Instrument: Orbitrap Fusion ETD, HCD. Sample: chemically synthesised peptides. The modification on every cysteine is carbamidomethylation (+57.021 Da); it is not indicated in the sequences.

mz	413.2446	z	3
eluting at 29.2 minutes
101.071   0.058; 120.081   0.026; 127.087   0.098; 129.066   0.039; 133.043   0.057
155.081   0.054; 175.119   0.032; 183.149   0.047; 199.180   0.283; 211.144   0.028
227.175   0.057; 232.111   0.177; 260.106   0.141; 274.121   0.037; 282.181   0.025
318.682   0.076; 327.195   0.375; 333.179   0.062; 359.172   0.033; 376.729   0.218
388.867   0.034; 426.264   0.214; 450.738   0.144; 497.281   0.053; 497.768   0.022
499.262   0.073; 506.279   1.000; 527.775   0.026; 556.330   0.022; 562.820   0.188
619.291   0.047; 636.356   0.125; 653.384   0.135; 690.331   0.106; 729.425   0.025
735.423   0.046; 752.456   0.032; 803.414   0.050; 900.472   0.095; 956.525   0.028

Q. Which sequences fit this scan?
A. LLCVVPPRAGR - almost certain

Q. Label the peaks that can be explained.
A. int(AG-CO) 101.071 | int(AG) 129.066 | imm C(cam) 133.043 | y1 175.119 | a2 199.180 | b2 227.175 | int(CV-CO) 232.111 | int(CV) 260.106 | int(LC) 274.121 | y6-NH3++ 318.682 | y6++ 327.195 | int(CVV) 359.172 | y7++ 376.729 | y8++ 426.264 | y9-NH3++ 497.768 | y9++ 506.279 | y5 556.330 | y10++ 562.820 | y6-NH3 636.356 | y6 653.384 | y7-NH3 735.423 | y7 752.456

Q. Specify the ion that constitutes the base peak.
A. The ion observed at m/z 506.279 is y9++. It represents the last 9 residues (CVVPPRAGR), charge 2+.

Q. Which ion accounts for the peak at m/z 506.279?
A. The signal at m/z 506.279 is annotated y9++: the last 9 residues (CVVPPRAGR), charge 2+.

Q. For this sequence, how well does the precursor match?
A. Referenced to the computed m/z of 413.2448, the error is -0.4 ppm.